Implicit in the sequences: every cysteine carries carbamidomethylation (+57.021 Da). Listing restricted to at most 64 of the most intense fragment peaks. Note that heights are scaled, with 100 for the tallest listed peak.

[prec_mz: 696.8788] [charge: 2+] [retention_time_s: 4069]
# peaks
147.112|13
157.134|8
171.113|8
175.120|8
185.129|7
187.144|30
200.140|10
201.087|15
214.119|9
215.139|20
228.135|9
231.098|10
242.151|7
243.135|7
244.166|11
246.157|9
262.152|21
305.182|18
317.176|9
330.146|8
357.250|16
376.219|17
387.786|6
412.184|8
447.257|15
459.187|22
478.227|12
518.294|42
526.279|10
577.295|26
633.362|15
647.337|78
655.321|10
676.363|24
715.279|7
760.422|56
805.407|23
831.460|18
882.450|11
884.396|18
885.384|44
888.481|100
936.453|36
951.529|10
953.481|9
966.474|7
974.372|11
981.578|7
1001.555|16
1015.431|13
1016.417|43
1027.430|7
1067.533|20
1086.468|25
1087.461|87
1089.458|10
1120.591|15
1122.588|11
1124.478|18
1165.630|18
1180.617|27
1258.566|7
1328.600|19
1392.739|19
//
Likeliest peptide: NLDVTSAFVSALR
Chance of being right: 90%
Modified residues: none; Molecular formula: C61H101N17O20; Mass error: +1.6 ppm; Backbone bonds with an ion: 3 of 12; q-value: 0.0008; Precursor neutral mass: 1391.743 Da
Explained peaks: y1 = 175.12, a2 = 200.14, b2 = 228.14, y9 = 951.53, y11 = 1165.63

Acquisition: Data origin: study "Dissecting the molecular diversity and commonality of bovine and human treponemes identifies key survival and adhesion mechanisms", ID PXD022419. Sample details: organism: Treponema phagedenis; material: cell pellet. Protein digestion was performed with trypsin. The experiment used Q Exactive as its mass spectrometer.